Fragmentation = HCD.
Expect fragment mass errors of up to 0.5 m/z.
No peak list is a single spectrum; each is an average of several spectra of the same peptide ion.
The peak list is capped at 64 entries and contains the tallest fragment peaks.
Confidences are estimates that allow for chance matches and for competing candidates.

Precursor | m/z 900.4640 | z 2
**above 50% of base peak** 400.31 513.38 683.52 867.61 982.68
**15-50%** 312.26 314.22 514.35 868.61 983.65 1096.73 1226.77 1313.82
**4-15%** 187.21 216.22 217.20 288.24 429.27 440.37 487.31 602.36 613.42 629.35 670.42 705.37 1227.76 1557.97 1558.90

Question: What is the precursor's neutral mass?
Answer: M = (m/z − 1.00728) × 2 = 1798.913 Da.

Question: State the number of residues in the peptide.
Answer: 16 residues in total.

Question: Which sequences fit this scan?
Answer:
- ELDESMLDALGILPQR: 99%

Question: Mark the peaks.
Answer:
400.31: y3
513.38: y4
683.52: y6
867.61: y8
982.68: y9
1226.77: y11
1313.82: y12
1557.97: y14
487.31: b4
705.37: b6
514.35: y4 13C
868.61: y8 13C
983.65: y9 13C
1227.76: y11 13C
1558.90: y14 13C

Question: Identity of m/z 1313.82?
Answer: m/z 1313.82 = y12; the last 12 residues (SMLDALGILPQR), charge 1+.

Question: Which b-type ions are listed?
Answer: b4 and b6.

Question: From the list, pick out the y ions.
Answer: y3, y4, y6, y8, y9, y11, y12 and y14.